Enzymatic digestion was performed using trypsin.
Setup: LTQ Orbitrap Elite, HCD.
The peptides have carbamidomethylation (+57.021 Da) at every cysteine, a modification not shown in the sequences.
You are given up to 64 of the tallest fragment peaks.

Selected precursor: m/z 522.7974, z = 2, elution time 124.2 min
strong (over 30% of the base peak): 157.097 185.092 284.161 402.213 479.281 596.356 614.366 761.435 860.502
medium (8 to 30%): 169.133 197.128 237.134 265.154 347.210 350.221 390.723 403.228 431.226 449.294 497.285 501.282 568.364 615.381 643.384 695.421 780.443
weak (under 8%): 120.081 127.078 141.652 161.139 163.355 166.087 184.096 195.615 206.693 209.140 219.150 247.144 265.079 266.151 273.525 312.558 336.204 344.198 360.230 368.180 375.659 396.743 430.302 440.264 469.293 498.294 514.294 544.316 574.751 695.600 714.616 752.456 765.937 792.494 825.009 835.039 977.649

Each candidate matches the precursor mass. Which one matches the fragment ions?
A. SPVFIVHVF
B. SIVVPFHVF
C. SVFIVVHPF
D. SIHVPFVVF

Choice A (SPVFIVHVF). Match counts for b and y ions: 16 for A, 8 for B, 3 for C and 6 for D.

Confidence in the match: 0.99
Identified fragments: 761.435 y6 | 185.092 b2 | 479.281 y8++ | 860.502 y7 | 157.097 a2 | 284.161 b3 | 402.213 y3 | 614.366 y5 | 501.282 y4 | 390.723 b7++ | 497.285 int FIVH | 265.154 y2 | 237.134 int VH | 780.443 b7 | 197.128 int PV | 643.384 b6 | 169.133 int PV-CO | 431.226 b4 | 350.221 int IVH | 344.198 int PVF | 266.151 b3-H2O | 247.144 y2-H2O | 336.204 int VHV | 209.140 int VH-CO | 440.264 b8++ | 544.316 b5 | 360.230 int VFI | 120.081 imm F | 166.087 y1